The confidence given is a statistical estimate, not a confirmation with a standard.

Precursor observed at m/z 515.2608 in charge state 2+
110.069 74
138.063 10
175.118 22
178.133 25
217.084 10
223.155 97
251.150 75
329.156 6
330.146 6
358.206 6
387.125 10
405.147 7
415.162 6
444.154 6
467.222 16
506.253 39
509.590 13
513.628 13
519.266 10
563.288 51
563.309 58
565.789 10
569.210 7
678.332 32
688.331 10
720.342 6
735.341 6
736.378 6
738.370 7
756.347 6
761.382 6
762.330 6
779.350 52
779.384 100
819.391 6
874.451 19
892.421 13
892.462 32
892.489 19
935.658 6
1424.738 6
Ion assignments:
- y1 +R, 175.12
- y5, 563.29
- y6 +D, 678.33
- y7 +T, 779.38
- y8 +L, 892.46
- b2 +HL, 251.15
- b4 +TD, 467.22
- b7 +GMT, 756.35
- y3-NH3, 358.21
- y7-NH3, 762.33
- y8-H2O, 874.45
- a2, 223.16
- p-H2O++, 506.25
- int. TD, 217.08
- int. TDGM, 405.15
- imm. H, 110.07
Candidate peptides:
1. HLTDGMTVR (prob. 99%)
Elemental formula: C42H72N14O14S; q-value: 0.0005; Neutral mass: 1028.507 Da; Order not fixed by the main ion series: G5-T7

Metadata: Enzyme: trypsin. Which instrument? TripleTOF 5600.